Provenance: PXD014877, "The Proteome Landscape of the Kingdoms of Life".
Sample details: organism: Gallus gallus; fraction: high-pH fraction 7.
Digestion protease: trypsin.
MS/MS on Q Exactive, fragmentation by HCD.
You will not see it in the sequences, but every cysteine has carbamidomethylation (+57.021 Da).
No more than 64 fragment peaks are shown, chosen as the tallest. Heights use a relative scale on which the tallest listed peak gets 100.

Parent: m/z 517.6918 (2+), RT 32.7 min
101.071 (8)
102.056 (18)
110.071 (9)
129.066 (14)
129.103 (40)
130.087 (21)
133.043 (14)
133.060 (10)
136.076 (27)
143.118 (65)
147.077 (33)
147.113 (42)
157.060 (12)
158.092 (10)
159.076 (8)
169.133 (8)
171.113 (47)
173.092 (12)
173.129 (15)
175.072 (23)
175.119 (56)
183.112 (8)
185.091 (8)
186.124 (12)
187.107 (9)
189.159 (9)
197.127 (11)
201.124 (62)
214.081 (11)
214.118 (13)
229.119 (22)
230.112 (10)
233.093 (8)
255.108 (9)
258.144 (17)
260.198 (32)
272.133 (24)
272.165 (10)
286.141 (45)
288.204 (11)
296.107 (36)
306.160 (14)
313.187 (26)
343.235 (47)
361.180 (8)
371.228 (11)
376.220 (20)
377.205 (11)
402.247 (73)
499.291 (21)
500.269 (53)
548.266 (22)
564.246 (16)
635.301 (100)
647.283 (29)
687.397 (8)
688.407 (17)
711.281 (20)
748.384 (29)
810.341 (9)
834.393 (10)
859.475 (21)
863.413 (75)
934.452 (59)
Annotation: 175.119 (y1 +R) | 306.160 (y2 +M) | 564.246 (y4 +EE) | 711.281 (y5 +M[+15.9949]) | 158.092 (y1-NH3) | 647.283 (y5-CH4SO) | 810.341 (y6-CH4SO) | 133.043 (a1) | 296.107 (a2) | 102.056 (immonium E) | 136.076 (immonium Y)
Top candidate: CYM[+15.9949]EEMR 0.75; alternatively something else 0.25
Measured neutral mass: 1033.369 Da